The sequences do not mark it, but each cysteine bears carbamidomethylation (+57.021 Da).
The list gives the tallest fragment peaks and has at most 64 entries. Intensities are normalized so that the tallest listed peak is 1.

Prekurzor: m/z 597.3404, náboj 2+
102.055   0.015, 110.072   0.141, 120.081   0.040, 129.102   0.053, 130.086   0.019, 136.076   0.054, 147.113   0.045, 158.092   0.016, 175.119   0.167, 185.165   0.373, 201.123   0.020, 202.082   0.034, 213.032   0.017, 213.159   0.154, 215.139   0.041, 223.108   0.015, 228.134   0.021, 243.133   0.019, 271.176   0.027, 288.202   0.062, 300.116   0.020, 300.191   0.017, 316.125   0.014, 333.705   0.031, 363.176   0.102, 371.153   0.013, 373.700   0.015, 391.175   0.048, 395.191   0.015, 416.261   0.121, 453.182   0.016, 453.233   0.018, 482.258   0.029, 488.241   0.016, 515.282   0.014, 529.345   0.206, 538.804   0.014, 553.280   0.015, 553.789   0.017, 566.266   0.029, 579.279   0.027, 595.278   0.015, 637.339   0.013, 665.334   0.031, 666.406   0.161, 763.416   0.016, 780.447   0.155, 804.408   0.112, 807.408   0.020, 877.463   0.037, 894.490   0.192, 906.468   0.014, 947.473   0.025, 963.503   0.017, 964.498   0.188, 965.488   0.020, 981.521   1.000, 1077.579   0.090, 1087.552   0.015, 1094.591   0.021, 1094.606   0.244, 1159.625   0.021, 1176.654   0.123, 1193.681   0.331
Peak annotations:
mz,ion
110.072,imm(H)
158.092,y1-NH3+
175.119,y1+
185.165,a2+
201.123,internal-LS
202.082,internal-SN
213.159,b2+
271.176,y2-NH3+
288.202,y2+
300.191,b3+
316.125,internal-SNN
333.705,y5++
416.261,y3+
453.182,internal-SNNH
482.258,y8-H2O++
529.345,y4+
538.804,y9-H2O++
637.339,a6+
665.334,b6+
666.406,y5+
763.416,y6-NH3+
780.447,y6+
877.463,y7-NH3+
894.490,y7+
963.503,y8-H2O+
964.498,y8-NH3+
981.521,y8+
1077.579,y9-NH3+
1094.606,y9+
1193.681,prec+
Possible peptides:
#1 VLSNNHLQIR: 0.99
Modifications: none | Chemical formula: C51H88N18O15 | Theoretical neutral mass: 1192.6677 Da | Error: -1.2 ppm | Bonds covered: 9 of 9 | Species: Danio rerio | Measured neutral mass: 1192.666 Da | Stretches of unproven order: none

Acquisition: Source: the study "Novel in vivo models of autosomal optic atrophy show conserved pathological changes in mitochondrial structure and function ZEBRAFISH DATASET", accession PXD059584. Sample organism: Danio rerio. Sample conditions: material: larval heads. Enzyme: trypsin. MS/MS acquired on Q Exactive. Where isotope peaks gave a fragment's charge, it was converted to its singly charged m/z.